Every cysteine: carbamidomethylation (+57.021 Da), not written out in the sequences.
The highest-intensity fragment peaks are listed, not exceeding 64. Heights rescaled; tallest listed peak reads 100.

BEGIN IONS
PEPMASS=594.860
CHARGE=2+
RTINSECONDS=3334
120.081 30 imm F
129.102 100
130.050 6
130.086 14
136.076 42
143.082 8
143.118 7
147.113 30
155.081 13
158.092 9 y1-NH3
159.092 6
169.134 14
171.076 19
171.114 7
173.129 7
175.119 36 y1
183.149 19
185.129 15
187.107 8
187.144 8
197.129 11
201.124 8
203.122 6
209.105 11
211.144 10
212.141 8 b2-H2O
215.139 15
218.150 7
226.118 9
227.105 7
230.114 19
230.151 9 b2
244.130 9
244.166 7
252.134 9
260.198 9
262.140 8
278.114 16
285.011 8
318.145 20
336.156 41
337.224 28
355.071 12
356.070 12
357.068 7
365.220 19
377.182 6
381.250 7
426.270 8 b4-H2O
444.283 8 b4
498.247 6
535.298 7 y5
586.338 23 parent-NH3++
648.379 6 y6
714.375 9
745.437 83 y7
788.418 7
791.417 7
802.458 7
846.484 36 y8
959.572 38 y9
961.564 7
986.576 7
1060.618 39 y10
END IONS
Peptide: KTITPLGGFVR (confidence 0.99)
Elemental formula: C55H93N15O14
Calculated monoisotopic mass: 1187.7026 Da
Matched intensity: 33%
Order not shown by the fragments: G7-V10

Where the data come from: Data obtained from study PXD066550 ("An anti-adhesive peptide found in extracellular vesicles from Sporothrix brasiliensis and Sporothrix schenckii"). Sample origin: Sporothrix sp. Proteolysis: trypsin. MS instrument: Orbitrap Exploris 480 | fragmentation: HCD.